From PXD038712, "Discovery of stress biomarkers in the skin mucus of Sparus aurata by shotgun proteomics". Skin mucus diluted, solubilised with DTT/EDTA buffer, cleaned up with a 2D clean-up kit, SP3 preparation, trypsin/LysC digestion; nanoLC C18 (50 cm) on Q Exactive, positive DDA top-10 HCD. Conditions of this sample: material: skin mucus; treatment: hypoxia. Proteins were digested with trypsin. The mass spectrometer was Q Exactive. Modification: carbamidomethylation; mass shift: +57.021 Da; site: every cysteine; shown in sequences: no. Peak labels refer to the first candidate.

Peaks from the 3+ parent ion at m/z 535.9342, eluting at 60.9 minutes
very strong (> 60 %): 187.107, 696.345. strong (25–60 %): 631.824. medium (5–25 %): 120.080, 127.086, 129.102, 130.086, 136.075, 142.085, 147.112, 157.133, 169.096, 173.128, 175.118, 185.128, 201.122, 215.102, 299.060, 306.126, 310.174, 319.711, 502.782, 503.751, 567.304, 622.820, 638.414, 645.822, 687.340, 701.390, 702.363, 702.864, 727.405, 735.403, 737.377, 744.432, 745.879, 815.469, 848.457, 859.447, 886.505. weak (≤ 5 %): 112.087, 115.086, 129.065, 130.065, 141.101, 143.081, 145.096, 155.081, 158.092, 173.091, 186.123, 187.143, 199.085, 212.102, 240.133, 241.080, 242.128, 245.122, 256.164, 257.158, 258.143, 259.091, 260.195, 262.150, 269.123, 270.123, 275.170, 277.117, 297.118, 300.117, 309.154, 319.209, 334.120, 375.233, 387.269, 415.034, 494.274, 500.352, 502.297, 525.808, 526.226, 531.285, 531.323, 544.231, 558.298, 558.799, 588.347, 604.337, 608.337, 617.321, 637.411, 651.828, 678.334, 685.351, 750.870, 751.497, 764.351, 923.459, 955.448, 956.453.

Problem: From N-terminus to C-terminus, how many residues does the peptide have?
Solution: Number of residues: 13.

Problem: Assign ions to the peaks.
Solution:
y1: 175.118
y2: 262.150
y3: 375.233
y5: 604.337
y6: 701.390
y7: 848.457
y8^2: 502.782
y9^2: 567.304
y10^2: 631.824
y11^2: 696.345
y12^2: 745.879
b2: 215.102
y1-NH3: 158.092
y2-NH3: 245.122
y8-NH3^2: 494.274
y9-H2O^2: 558.298
y10-H2O^2: 622.820
y11-H2O^2: 687.340
a2: 187.107
int(LS-CO): 173.128
int(LS): 201.122
int(EE-H2O): 241.080
int(EE): 259.091
int(EEER): 544.231
imm(R-NH3): 112.087
imm(F): 120.080
y9-H2O^2 M+1: 558.799

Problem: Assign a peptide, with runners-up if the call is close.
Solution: {"DVEEERFPTQLSR": "99%"}

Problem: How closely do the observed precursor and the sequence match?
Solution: The calculated m/z is 535.9338, so the error is +0.8 ppm.

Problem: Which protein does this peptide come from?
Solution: WD40 repeat-containing protein SMU1 (SMU1, A0A671UDJ6), residues 195 to 207.

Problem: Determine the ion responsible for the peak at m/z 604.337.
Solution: The peak at m/z 604.337 comes from y5, that is, the last 5 residues (TQLSR), charge 1+.